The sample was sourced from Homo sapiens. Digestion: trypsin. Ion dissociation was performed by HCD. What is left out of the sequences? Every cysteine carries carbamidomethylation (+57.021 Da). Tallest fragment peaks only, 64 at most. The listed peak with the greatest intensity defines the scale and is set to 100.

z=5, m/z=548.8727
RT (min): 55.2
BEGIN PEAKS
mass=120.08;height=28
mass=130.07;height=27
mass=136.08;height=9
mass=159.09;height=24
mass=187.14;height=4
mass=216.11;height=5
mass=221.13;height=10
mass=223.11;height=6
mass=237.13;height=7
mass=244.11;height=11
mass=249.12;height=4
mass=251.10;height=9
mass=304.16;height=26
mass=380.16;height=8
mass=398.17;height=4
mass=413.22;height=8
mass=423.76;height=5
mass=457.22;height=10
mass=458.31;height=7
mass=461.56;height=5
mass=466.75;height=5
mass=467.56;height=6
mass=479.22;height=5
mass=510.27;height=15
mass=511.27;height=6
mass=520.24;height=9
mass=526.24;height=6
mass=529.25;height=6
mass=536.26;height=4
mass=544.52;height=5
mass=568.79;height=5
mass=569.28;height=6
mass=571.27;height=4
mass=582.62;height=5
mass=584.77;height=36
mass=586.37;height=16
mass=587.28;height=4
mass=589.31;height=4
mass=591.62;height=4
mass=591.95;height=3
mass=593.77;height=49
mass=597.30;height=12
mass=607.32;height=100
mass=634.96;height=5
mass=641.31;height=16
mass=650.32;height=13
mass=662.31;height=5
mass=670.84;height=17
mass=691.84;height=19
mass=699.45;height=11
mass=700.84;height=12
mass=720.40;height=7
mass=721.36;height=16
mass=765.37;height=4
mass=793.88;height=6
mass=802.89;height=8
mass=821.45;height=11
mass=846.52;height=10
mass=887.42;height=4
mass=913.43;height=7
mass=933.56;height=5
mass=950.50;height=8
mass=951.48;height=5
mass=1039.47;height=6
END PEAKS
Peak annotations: 120.08 is imm F, 130.07 is y2-NH3^2+, 159.09 is imm W, 216.11 is int(GW-CO), 221.13 is int(TF-CO), 237.13 is b2, 244.11 is int(GW), 249.12 is int(TF), 304.16 is y5^2+, 413.22 is y3, 457.22 is b8^2+, 466.75 is y8-H2O^2+, 467.56 is b12^3+, 510.27 is y4, 568.79 is y9^2+, 584.77 is b10-H2O^2+, 589.31 is y5-H2O, 593.77 is b10^2+, 597.30 is y10^2+, 607.32 is y5, 641.31 is b11-H2O^2+, 650.32 is b11^2+, 670.84 is y11^2+, 691.84 is b12-H2O^2+, 700.84 is b12^2+, 720.40 is y6, 721.36 is y12^2+, 765.37 is b13-H2O^2+, 793.88 is b14-H2O^2+, 802.89 is b14^2+, 821.45 is y7, 887.42 is b15-NH3^2+, 913.43 is b8, 950.50 is y8
Candidate: VHSRGNFDWSLTFGWETLPPHEK, firm, 99%
PTMs: none | Elemental formula: C127H178N34O35 | Intensity explained: 75% | Species: Homo sapiens